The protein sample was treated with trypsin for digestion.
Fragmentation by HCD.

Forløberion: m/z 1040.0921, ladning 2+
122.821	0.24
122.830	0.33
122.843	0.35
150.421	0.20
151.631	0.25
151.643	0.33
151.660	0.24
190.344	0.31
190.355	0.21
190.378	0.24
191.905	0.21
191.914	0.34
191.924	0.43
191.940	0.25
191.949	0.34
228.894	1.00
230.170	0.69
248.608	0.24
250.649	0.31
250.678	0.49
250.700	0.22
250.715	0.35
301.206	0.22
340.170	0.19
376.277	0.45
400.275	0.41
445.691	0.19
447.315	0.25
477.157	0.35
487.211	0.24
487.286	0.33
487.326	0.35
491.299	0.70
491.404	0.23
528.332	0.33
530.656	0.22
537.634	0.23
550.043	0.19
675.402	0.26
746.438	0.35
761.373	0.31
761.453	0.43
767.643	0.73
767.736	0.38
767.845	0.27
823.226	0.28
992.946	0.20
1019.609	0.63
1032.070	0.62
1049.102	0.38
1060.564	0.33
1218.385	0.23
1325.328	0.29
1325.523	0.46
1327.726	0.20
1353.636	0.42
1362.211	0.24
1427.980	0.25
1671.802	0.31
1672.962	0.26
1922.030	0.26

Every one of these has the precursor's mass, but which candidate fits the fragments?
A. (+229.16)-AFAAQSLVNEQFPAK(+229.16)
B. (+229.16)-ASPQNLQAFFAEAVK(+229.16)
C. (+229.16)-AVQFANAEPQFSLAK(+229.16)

C - (+229.16)-AVQFANAEPQFSLAK(+229.16). Series b and y, matched ions: 3 for A, 2 for B and 9 for C.

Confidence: 99%
Ion assignments: 376.28: y1, 447.32: y2, 1019.61: y7, 301.21: b1, 400.28: b2, 528.33: b3, 675.40: b4, 746.44: b5, 1060.56: b8, 230.17: intact tag